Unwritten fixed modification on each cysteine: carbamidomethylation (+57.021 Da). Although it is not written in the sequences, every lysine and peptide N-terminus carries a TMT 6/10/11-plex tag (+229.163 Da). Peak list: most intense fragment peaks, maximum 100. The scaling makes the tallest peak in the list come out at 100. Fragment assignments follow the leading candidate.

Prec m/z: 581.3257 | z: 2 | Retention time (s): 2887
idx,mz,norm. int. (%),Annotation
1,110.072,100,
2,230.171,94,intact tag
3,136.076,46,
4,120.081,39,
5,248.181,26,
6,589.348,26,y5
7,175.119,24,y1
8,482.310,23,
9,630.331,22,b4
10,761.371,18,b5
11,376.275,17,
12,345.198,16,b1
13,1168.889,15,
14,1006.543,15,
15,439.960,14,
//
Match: DLDGMILR (confident, 99%)
PTMs: only the fixed ones
Monoisotopic mass: 1160.6426 Da
Error: -5.0 ppm
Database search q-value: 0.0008
Neutral mass: 1160.637 Da

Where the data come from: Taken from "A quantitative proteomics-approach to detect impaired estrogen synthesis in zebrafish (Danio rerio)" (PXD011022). Organism(s): Danio rerio. Experimental condition: material: liver; time: 21 days exposure. Proteins were digested with trypsin. Mass spectrometer: Q Exactive.